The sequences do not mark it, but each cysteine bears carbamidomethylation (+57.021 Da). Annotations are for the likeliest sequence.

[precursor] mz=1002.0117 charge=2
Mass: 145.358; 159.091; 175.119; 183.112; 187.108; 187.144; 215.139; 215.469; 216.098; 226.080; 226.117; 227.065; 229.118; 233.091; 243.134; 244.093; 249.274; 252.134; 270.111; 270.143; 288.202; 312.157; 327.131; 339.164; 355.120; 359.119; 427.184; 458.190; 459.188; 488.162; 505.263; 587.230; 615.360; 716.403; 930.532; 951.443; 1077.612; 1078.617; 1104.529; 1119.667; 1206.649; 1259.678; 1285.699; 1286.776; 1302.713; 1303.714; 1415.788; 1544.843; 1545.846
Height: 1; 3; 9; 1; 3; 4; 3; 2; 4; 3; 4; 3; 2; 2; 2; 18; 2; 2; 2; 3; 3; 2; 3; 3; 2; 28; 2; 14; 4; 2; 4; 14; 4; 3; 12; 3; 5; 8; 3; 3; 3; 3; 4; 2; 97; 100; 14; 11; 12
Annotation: y1 at 175.12, int. TI-CO at 187.14, int. TI at 215.14, a2 at 216.10, b2-H2O at 226.08, int. PQ at 226.12, b2-NH3 at 227.07, int. VE at 229.12, int. EL at 243.13, b2 at 244.09, y2 at 288.20, b3 at 359.12, b4 at 458.19, b5 at 587.23, y5 at 615.36, y6 at 716.40, y8 at 930.53, y9 at 1077.61, y9 13C at 1078.62, y11-NH3 at 1285.70, y11 at 1302.71, y11 13C at 1303.71, y12 at 1415.79, y13 at 1544.84, y13 13C at 1545.85
Matches:
  NEDVELPQFTITNVNIR picked at isotope +1 (confidence 0.90)
Mods: none; Elemental formula: C87H140N24O30; Intensity explained: 86%; Protein match: GLRA2 (MEDL_47707, A0A8S3TN32); Location: 206-222; Taxon: Mytilus edulis

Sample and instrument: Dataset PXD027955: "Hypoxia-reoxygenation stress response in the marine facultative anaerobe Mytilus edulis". Sample from Mytilus edulis. Recorded for this sample: material: digestive gland mitochondria; extract: phosphoprotein enrichment; treatment: hypoxia-reoxygenation (10 min anoxia, 15 min reoxygenation). Peptides were generated by digestion with trypsin. Note that the instrument was Q Exactive.